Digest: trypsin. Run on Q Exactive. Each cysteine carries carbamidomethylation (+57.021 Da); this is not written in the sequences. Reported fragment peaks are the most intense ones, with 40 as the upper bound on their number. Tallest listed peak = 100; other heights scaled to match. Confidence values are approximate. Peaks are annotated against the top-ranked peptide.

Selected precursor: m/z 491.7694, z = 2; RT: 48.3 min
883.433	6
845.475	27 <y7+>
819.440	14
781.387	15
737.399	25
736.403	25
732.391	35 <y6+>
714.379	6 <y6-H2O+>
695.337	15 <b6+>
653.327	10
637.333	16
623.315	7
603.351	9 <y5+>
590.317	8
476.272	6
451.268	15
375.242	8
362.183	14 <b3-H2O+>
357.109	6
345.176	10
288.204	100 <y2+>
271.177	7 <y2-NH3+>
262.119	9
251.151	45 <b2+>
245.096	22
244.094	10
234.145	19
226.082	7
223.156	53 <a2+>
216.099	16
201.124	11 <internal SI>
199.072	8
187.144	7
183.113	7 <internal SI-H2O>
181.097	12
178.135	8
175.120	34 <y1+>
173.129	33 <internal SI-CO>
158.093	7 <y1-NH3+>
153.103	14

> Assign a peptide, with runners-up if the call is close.
HLESIDLR (confidence 0.99)

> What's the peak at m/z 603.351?
The signal at m/z 603.351 is annotated y5+: the last 5 residues (SIDLR), charge 1+.

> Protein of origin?
RL3, ribosomal protein 3, 60S large ribosomal subunit (RL3, B5YMS4, Thalassiosira pseudonana), residues 353 to 360.

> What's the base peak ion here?
The m/z 288.204 peak is y2+, meaning the last 2 residues (LR), charge 1+.

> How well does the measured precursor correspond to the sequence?
Error in ppm: -0.1 (calculated m/z 491.7694).